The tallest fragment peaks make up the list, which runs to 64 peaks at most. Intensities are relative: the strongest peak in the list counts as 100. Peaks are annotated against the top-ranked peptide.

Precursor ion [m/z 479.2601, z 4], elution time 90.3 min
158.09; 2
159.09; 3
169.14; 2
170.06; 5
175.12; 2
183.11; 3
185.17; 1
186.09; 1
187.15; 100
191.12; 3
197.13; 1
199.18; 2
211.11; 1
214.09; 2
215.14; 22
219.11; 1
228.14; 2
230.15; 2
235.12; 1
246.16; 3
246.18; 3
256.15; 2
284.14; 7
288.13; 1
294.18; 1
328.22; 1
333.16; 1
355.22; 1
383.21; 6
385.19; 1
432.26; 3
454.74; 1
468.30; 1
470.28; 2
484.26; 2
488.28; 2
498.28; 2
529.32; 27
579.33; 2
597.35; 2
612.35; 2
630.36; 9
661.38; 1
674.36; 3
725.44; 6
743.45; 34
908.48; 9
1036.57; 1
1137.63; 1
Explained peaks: 158.09 is y1-NH3; 159.09 is imm(W); 175.12 is y1; 211.11 is b2-NH3; 228.14 is b2; 246.16 is y2; 454.74 is y7 2+; 488.28 is y4; 661.38 is y11 2+; 674.36 is y5; 908.48 is y7; 1036.57 is y8; 1137.63 is y9
Best hit: LNAFM(ox)ALTKPHWIEAR 90%
Elemental formula: C88H136N24O22S
Calculated monoisotopic mass: 1912.9982 Da
Precursor error: +6.8 ppm
Matched intensity: 11%
Cleavages seen: 9 of 15
Organism: Bombyx mori
Measured neutral mass: 1913.011 Da
Order taken from the database: L1-N2, A3-M5, A6-L7, P10-H11, I13-E14
Another precursor seems to contribute: TILTPWVK (2+, m/z 479.29): 215.14 is b2; 328.22 is b3; 432.26 is y3; 529.32 is y4; 630.36 is y5; 743.45 is y6

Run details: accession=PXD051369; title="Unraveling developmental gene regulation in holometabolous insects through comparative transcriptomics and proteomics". Sample: Bombyx mori. Sample details: material: whole animal; time: egg, freshly laid (white); stage: egg. Enzyme: trypsin. Instrument and fragmentation method: Orbitrap Exploris 480, HCD.